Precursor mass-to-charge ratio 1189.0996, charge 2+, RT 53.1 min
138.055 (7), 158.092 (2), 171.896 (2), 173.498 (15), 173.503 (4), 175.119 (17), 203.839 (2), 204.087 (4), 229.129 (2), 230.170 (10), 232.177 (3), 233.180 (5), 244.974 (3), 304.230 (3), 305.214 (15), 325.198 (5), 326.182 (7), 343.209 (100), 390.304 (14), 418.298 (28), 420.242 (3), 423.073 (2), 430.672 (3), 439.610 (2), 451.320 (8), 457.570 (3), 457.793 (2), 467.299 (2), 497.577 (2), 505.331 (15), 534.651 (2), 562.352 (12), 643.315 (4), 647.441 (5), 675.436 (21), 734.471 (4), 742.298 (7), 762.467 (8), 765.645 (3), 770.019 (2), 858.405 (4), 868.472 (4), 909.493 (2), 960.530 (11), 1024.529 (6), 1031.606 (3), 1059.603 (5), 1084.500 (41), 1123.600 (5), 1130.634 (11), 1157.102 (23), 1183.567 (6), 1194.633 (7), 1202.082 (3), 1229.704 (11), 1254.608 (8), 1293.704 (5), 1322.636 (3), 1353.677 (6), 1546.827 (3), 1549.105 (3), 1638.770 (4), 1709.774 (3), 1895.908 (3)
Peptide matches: {"(tmtpro)-LSGISM(ox)DVAVPENTGQDPAR": "99%"}
Theoretical neutral mass: 2376.1916 Da | Intensity explained: 77% | Backbone bonds with an ion: 13 of 19 | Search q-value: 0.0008 | Source protein: Heparan sulfate proteoglycan 2 (Hspg2, F1LTJ5) | Residues: 1118-1137 | Species: Rattus norvegicus | Neutral mass: 2376.185 Da
Ion assignments: y3 343.209; y10 1084.500; b1 418.298; prec-CH4SO++ 1157.102; b4 675.436; y1 175.119; b2 505.331; tag ion 305.214; a1 390.304; b3 562.352; b9-CH4SO 1130.634; b7-CH4SO 960.530; b10-CH4SO 1229.704; b5 762.467; y12 1254.608; y3-NH3 326.182; b9 1194.633; b7 1024.529; y13 1353.677; y11 1183.567; a4 647.441; b8-CH4SO 1059.603; b8 1123.600; y3-H2O 325.198; b10 1293.704; y8 858.405; y6 643.315; a5 734.471; y16-CH4SO 1638.770; y19-CH4SO 1895.908; y2-NH3 229.129; y1-NH3 158.092

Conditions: The specimen is from Rattus norvegicus. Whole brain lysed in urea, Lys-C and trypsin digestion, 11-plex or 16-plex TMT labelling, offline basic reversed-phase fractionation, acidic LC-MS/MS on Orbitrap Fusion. Recorded for this sample: material: whole brain. The digest was prepared with trypsin. Measured on Orbitrap Fusion (HCD).